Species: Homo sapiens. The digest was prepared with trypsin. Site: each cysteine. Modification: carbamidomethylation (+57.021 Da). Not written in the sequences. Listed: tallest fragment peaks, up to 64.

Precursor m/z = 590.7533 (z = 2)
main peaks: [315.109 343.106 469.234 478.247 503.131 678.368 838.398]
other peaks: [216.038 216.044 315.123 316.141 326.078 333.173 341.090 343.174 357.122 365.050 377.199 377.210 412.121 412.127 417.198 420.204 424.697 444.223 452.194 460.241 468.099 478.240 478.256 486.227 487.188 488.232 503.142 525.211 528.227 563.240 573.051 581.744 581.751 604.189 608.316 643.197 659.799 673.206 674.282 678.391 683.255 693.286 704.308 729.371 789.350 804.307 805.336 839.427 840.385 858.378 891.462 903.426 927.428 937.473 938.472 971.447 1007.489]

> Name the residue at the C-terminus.
Residue: lysine (K).

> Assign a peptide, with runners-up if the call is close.
Y(ph)VCSLTTEK
Posterior probability: 99%

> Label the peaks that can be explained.
216.04 = a1; 315.11 = a2; 343.11 = b2; 377.20 = y3; 460.24 = y4-H2O; 469.23 = y8 2+; 478.25 = y4; 503.13 = b3; 581.74 = precursor-H2O 2+; 678.37 = y6; 804.31 = b6; 838.40 = y7; 937.47 = y8

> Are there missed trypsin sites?
Zero missed sites.